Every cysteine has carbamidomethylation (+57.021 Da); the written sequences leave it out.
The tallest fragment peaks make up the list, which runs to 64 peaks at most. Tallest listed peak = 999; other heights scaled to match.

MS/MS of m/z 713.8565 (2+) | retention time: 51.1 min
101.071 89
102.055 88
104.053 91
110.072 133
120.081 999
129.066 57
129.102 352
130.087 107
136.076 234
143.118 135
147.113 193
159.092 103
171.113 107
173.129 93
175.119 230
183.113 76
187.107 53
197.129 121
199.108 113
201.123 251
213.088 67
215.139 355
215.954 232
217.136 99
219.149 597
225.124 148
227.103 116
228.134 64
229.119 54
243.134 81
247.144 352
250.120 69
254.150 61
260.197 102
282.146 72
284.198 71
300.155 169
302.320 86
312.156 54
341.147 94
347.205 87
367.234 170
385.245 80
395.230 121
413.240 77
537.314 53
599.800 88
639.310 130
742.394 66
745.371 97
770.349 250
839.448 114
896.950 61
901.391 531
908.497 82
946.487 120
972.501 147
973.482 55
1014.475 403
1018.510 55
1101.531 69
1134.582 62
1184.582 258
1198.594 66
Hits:
  EIGLLMMYEATR, firm, 99%
Modified residues: none | Elemental formula: C62H103N15O19S2 | Calculated mass: 1425.6996 Da | Share of listed intensity explained: 35% | Backbone bonds with an ion: 8 of 11 | Observed mass: 1425.698 Da
Fragment assignments: y7 901.391, y8 1014.475, a2 215.139, y10 1184.582, y6 770.349, immonium Y 136.076, y1 175.119, b3 300.155, b2-H2O 225.124, y5 639.310, b4-H2O 395.230, immonium M 104.053, a1 102.055, y3 347.205, b2 243.134, a4 385.245, b4 413.240, b3-H2O 282.146, int. IGL 284.198

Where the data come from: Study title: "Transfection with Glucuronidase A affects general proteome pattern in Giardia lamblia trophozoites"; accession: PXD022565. Species sampled: Giardia duodenalis assemblage B. Experimental condition: strain: WBC6; material: trophozoites; genotype: wild type (untransfected); medium: modified TYI-S-33. The sample was digested using trypsin. These are HCD spectra acquired on Q Exactive HF.